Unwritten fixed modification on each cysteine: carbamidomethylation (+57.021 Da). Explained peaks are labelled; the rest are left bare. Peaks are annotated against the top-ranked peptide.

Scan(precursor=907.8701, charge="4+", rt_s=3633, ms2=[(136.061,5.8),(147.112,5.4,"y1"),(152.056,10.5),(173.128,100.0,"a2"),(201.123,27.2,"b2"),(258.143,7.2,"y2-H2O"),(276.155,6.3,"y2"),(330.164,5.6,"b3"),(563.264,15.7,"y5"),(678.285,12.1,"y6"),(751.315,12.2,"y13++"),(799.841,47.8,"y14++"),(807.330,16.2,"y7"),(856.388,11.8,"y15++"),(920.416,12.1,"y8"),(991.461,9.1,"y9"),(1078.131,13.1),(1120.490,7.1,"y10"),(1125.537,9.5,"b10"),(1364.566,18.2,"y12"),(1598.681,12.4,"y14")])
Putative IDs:
#1 SLEETLHTVDLS[+79.9663]S[+79.9663]DDDLPHDEEALEDSAEEK (80%)
Measured neutral mass: 3627.451 Da

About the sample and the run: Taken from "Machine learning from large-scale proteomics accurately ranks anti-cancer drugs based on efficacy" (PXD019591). The sample material stems from Homo sapiens. Experimental condition: material: cancer cell line. Proteins were subjected to digestion with trypsin. Spectrometer: Q Exactive Plus.